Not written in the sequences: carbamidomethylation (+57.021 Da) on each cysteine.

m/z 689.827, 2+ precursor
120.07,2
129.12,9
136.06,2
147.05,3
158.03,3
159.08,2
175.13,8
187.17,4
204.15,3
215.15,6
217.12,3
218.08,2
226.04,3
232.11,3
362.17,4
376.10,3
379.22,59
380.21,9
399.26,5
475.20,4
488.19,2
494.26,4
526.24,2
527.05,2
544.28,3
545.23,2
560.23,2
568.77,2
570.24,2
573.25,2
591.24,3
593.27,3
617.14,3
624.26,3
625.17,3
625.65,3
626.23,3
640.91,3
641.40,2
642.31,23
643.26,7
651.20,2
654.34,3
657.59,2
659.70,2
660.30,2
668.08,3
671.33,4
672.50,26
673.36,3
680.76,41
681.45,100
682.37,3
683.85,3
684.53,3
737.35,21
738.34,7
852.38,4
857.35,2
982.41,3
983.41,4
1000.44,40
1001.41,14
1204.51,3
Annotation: 175.13 (y_1), 232.11 (y_2), 379.22 (y_3), 494.26 (y_4), 593.27 (y_5), 737.35 (y_7), 852.38 (y_8), 568.77 (y_10++), 399.26 (b_3), 642.31 (b_5), 1000.44 (b_9), 1204.51 (b_11), 158.03 (y_1-NH3), 362.17 (y_3-NH3), 226.04 (b_2-NH3), 624.26 (b_5-H2O), 982.41 (b_9-H2O), 983.41 (b_9-NH3), 671.33 (a_6), 680.76 (parent-H2O++), 120.07 (imm(F)), 380.21 (y_3 M+1), 643.26 (b_5 M+1), 738.34 (y_7 M+1), 1001.41 (b_9 M+1)
Candidates:
1) QNRQDGSVDFGR, probability 0.99
Modified residues: none
Molecular formula: C55H87N21O21
Monoisotopic mass: 1377.6385 Da
Cleavages seen: 9 of 11
Protein match: Fibrinogen beta chain (FGB, P02675)
Organism: Homo sapiens
Neutral mass: 1377.639 Da
Cleavage: one end was not made by the enzyme

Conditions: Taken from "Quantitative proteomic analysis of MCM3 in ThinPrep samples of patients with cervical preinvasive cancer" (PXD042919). The sample was prepared from Homo sapiens. Sample details: material: cervical cytology cells (ThinPrep liquid-based sample); method: Orbitrap Fusion Lumos, DDA. Cleavage enzyme: trypsin. The fragment scans are low resolution (about ±0.5 m/z).